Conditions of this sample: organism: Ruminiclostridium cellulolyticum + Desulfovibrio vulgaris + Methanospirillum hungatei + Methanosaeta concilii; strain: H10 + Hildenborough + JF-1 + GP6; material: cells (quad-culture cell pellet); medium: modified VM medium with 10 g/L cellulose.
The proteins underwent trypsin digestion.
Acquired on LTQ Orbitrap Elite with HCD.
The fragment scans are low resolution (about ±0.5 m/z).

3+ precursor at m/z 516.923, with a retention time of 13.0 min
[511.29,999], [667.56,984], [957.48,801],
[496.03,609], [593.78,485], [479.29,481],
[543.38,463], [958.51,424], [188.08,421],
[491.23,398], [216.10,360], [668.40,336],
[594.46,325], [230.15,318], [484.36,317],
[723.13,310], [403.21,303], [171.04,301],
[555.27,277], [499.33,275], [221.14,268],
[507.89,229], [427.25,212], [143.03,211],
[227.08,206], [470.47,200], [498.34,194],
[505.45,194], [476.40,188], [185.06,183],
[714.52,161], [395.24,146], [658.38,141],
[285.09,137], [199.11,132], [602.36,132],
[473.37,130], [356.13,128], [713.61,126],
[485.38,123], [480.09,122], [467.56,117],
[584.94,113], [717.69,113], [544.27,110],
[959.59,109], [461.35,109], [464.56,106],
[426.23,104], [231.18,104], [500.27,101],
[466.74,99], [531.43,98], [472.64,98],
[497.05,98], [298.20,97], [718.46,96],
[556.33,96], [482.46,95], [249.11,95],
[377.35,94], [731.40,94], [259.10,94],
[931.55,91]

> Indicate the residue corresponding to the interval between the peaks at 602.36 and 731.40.
Gap of 129.04 observed, consistent with residue mass 129.04 for glutamate (E).

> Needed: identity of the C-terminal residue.
Serine, symbol S.

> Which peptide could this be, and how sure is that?
NTFTKPEEAKPEAS
Match confidence: 99%

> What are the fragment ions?
a2 188.08 | b2-NH3 199.11 | b2 216.10 | y4 403.21 | y9++ 479.29 | precursor-H2O+++ 511.29 | y5 531.43 | y10++ 543.38 | y11++ 593.78 | y6 602.36 | y12++ 667.56 | y7 731.40 | y9 957.48 | y9 isotope 958.51

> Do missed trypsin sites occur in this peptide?
Missed cleavages: none.

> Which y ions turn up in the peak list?
y4, y5, y6, y7, y9, y10, y11 and y12.